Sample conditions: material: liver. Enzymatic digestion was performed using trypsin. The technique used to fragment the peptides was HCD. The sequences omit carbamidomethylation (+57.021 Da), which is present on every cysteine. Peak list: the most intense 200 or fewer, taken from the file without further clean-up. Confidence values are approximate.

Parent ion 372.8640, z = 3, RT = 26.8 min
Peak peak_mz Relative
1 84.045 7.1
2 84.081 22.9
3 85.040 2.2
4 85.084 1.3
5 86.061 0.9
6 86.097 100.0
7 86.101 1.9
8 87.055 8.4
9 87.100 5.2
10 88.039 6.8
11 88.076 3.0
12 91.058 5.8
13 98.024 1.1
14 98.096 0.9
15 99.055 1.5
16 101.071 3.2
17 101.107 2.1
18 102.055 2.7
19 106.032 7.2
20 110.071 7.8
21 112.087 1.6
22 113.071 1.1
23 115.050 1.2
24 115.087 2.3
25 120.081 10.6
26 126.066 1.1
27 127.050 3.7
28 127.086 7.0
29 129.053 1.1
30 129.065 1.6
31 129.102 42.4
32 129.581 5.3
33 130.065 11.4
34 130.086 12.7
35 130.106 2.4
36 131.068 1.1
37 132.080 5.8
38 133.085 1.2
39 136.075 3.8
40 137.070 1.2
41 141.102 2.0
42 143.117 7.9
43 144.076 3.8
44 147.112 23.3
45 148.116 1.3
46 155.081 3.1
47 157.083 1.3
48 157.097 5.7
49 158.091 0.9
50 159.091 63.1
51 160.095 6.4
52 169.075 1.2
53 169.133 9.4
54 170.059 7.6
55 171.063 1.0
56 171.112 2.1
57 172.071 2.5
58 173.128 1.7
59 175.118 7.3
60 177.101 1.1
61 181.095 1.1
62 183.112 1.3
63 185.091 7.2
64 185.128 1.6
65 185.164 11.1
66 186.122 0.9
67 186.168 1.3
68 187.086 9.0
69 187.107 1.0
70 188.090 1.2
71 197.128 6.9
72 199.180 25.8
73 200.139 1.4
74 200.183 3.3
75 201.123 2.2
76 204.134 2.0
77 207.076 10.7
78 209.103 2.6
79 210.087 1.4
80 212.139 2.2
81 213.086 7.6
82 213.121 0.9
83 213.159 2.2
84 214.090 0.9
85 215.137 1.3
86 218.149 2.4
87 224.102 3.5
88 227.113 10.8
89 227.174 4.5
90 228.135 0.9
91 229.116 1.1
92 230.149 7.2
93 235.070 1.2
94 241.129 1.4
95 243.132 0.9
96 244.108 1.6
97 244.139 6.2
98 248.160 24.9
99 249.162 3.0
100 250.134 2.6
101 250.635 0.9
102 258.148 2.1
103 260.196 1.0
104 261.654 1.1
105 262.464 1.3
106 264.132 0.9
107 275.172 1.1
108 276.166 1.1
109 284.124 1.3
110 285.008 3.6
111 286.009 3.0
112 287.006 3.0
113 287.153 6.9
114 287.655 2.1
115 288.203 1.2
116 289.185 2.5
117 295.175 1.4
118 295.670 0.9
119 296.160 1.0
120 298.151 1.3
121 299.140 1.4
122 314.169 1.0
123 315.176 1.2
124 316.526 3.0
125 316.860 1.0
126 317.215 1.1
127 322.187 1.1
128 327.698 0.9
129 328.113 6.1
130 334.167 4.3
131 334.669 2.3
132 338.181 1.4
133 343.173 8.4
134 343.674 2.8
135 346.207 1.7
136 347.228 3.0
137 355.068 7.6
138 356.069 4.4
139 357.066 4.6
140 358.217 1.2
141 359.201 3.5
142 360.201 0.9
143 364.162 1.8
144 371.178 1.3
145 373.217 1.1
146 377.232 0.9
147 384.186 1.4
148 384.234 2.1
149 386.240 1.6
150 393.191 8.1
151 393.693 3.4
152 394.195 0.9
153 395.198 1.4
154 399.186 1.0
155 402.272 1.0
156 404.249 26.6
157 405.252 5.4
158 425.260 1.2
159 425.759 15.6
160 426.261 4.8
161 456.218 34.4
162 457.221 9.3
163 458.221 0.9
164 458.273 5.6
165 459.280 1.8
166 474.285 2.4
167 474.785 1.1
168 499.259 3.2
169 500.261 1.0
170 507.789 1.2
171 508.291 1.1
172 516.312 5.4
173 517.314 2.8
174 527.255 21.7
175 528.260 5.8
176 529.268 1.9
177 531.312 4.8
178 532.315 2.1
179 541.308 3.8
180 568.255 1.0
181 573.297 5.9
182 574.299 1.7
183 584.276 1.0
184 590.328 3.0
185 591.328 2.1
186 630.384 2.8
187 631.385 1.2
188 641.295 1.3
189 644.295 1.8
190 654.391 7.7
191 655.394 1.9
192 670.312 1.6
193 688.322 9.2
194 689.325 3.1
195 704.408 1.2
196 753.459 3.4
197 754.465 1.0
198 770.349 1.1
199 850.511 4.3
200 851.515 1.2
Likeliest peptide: SRPDAWGVTK (99%)
Modified residues: none | Formula: C49H77N15O15 | Precursor error: -2.0 ppm | Share of listed intensity explained: 39% | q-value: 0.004 | Observed mass: 1115.570 Da | Peptide ends: one end was not made by the enzyme
Explained peaks: 84.081 [immonium K-NH3] | 85.084 [immonium K-NH3 isotope] | 88.039 [immonium D] | 101.107 [immonium K] | 112.087 [immonium R-NH3] | 129.102 [y1-H2O] | 130.086 [y1-NH3] | 147.112 [y1] | 148.116 [y1 isotope] | 159.091 [immonium W] | 160.095 [immonium W isotope] | 227.113 [b2-NH3] | 230.149 [y2-H2O] | 244.139 [b2] | 248.160 [y2] | 249.162 [y2 isotope] | 264.132 [b5++] | 284.124 [internal-PDA] | 287.153 [y5-NH3++] | 287.655 [y5-NH3++ isotope] | 295.670 [y5++] | 343.173 [internal-WGV] | 347.228 [y3] | 386.240 [y4-H2O] | 404.249 [y4] | 405.252 [y4 isotope] | 456.218 [b4] | 457.221 [b4 isotope] | 458.221 [b4 2nd isotope] | 499.259 [a5] | 500.261 [a5 isotope] | 527.255 [b5] | 528.260 [b5 isotope] | 529.268 [b5 2nd isotope] | 573.297 [y5-NH3] | 574.299 [y5-NH3 isotope] | 590.328 [y5] | 591.328 [y5 isotope] | 770.349 [b7]